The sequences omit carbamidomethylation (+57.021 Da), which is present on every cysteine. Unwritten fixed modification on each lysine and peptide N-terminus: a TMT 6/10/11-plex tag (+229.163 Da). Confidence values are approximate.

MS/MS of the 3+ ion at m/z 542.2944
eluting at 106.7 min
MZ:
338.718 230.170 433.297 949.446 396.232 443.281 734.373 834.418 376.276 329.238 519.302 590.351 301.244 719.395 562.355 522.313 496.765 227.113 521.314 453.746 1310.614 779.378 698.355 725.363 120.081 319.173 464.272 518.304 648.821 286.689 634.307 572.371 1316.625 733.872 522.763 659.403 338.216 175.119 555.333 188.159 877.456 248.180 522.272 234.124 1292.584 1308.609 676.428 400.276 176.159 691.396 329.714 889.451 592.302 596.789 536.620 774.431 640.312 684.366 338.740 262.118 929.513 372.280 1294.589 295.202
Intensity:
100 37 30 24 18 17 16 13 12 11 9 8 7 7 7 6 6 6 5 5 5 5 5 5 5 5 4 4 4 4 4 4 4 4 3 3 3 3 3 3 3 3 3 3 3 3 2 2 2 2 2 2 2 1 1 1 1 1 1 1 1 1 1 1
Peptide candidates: {"VNFEDDSRGK": "confident"}
PTMs: only the fixed ones | Mass error: -0.5 ppm | Intensity explained: 72% | Cleavages seen: 9 of 9 | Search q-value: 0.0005 | From protein: Protein transport protein Sec31A (SEC31A, O94979) | Position in protein: 479-488 | Precursor neutral mass: 1623.861 Da
Peak identities:
120.081	imm. F
230.170	intact tag
234.124	internal NF-CO
262.118	internal NF
286.689	y_3-NH3++
295.202	y_3++
301.244	a_1
329.238	b_1
329.714	y_4-H2O++
338.718	y_4++
376.276	y_1
396.232	y_5++
433.297	y_2
443.281	b_2
453.746	y_6++
536.620	precursor-NH3+++
562.355	a_3
572.371	y_3-NH3
590.351	b_3
596.789	b_8++
640.312	y_9-NH3++
648.821	y_9++
659.403	y_4-NH3
676.428	y_4
691.396	a_4
719.395	b_4
774.431	y_5-NH3
834.418	b_5
889.451	y_6-NH3
949.446	b_6

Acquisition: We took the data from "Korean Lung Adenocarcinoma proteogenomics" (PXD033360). Biological source: Homo sapiens. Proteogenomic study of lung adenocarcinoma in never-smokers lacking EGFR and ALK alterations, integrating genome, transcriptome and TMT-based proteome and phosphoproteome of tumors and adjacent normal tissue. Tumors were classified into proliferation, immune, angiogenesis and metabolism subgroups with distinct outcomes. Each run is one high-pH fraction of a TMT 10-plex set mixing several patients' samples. Conditions of this sample: material: lung tissue; clinical group: never-smoker lung adenocarcinoma without EGFR or ALK alteration; extract: tryptic peptides, high-pH reversed-phase fraction, global proteome; fraction: 12. The proteins were cleaved with trypsin. The instrument was Q Exactive, and the fragmentation method was HCD.